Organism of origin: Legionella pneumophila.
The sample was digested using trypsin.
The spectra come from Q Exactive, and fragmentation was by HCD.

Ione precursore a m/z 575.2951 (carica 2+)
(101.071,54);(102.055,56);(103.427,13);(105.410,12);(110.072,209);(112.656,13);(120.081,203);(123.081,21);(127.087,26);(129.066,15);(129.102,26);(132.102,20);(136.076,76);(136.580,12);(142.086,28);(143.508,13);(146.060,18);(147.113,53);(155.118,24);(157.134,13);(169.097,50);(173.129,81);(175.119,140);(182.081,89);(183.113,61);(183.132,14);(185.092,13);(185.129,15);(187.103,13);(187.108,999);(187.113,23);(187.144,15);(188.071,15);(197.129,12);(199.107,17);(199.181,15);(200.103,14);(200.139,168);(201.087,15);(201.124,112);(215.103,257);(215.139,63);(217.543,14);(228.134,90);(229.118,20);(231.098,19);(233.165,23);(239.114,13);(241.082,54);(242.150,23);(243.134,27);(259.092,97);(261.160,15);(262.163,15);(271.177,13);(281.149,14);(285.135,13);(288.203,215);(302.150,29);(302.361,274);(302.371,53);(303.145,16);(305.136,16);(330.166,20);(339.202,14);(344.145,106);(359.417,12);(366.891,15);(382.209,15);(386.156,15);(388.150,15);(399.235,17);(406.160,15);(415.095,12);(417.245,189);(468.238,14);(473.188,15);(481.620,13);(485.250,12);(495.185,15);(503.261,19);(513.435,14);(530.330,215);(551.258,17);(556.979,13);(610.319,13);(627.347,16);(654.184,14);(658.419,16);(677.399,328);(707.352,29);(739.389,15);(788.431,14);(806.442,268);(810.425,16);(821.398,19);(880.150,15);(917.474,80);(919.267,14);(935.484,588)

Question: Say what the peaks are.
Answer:
y1 +R: 175.12
y2 +L: 288.20
y3 +E: 417.25
y4 +L: 530.33
y5 +F: 677.40
y5^2: 339.20
y6 +E: 806.44
y7 +E: 935.48
b2 +DV: 215.10
b3 +E: 344.15
b4 +E: 473.19
y2-NH3: 271.18
y3-H2O: 399.24
y6-H2O: 788.43
y7-H2O: 917.47
a2: 187.11
int. VE-CO: 201.12
int. LE-CO: 215.14
int. VE: 229.12
int. EE-CO: 231.10
int. FL-CO: 233.17
int. EE-H2O: 241.08
int. LE: 243.13
int. EE: 259.09
int. FL: 261.16
int. EEF-H2O: 388.15
int. EEF: 406.16
immonium E: 102.06
immonium F: 120.08

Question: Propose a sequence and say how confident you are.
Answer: DVEEFLELR, 0.99

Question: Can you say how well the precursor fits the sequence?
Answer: Calculation gives m/z 575.2930, hence an error of +3.7 ppm.

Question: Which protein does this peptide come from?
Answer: Ribonucleoside-diphosphate reductase (JBK99_00810, A0AAN5Q031), residues 454 to 462; number of other genes with the same peptide: 3.

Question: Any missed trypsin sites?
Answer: None were missed.

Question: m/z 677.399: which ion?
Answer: You are looking at y5 at m/z 677.399, which corresponds to the last 5 residues (FLELR), charge 1+.